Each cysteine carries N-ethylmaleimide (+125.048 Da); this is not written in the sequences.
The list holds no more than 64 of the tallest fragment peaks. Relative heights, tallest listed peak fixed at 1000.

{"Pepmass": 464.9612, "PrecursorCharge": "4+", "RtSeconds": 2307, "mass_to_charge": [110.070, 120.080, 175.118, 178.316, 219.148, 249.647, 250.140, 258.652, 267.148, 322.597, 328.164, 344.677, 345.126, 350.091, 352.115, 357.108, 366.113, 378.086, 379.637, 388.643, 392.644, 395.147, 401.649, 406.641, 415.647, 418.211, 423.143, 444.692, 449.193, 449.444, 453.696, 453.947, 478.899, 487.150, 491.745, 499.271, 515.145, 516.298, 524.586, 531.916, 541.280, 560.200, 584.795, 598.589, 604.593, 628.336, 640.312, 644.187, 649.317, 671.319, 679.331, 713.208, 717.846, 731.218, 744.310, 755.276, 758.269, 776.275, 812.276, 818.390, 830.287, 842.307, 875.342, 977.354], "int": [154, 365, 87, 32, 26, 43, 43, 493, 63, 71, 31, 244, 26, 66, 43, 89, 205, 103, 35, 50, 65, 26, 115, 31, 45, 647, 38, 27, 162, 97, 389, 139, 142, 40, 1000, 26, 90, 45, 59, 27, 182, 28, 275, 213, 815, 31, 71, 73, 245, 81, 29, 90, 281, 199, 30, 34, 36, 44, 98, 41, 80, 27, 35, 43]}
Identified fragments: 175.118 is y1 +R; 516.298 is y4 +QGR; 258.652 is y4(2+); 344.677 is y6(2+) +GD; 418.211 is y7(2+) +F; 491.745 is y8(2+) +F; 328.164 is y8(3+); 541.280 is y9(2+) +V; 584.795 is y10(2+) +S; 649.317 is y11(2+) +E; 717.846 is y12(2+) +H; 478.899 is y12(3+); 524.586 is y13(3+) +H; 423.143 is b3 +CGH; 560.200 is b4 +H; 345.126 is b5(2+) +E; 776.275 is b6 +S; 388.643 is b6(2+); 875.342 is b7 +V; 499.271 is y4-NH3; 250.140 is y4-NH3(2+); 671.319 is y6-NH3; 818.390 is y7-NH3; 640.312 is y11-H2O(2+); 758.269 is b6-H2O; 379.637 is b6-H2O(2+); 395.147 is a3; 110.070 is imm H; 120.080 is imm F
Call: CGHHESVFFGDQGRR, very strong
Chemical formula: C79H113N27O24S; Error: -0.8 ppm; Cleavages seen: 10 of 14; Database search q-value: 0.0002; Neutral mass: 1855.816 Da; Order taken from the database: C1-G2, G10-D11, Q12-R14

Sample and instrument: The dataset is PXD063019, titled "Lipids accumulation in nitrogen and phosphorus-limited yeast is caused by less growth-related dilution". Organisms in this study: Yarrowia lipolytica and Rhodotorula toruloides. Recorded for this sample: strain: IFO0880; material: cells; method: label-free data-dependent acquisition, Orbitrap Fusion Lumos. Enzyme used for proteolysis: trypsin. Peptide fragmentation: HCD.